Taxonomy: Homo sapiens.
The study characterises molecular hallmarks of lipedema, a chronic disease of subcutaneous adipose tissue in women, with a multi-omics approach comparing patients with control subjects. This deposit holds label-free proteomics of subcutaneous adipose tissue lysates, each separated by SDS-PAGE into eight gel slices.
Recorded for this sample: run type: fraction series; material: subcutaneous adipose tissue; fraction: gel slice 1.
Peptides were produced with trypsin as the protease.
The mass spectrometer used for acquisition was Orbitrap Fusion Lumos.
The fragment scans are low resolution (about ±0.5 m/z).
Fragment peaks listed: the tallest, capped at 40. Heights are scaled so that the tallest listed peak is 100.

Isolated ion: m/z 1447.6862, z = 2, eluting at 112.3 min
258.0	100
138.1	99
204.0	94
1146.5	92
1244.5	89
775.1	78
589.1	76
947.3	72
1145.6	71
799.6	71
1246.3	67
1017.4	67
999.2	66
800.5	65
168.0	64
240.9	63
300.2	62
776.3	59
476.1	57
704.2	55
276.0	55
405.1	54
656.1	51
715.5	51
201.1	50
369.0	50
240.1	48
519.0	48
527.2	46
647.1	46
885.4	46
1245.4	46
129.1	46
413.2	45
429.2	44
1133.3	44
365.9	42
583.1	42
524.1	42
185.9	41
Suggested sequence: KEELGELFAQVPSM[Oxidation]GEEGGDADLSIEK
Confidence in the match: probable, 90%
Elemental formula: C123H196N30O48S | Calculated monoisotopic mass: 2893.3539 Da | Precursor mass error: +1.4 ppm | Share of listed intensity explained: 38% | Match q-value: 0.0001 | Source protein: Spectrin beta chain, erythrocytic (SPTB, P11277) | Residues: 1432-1458
Fragment annotation: b2-NH3 (240.9) | b2 (258.0) | y2 (276.0) | b3-H2O (369.0) | y4 (476.1) | y5 (589.1) | y6 (704.2) | y7 (775.1) | y9 (947.3) | b9 (1017.4) | y11 (1133.3) | b10 (1145.6) | b11 (1244.5) | b11 isotope (1245.4)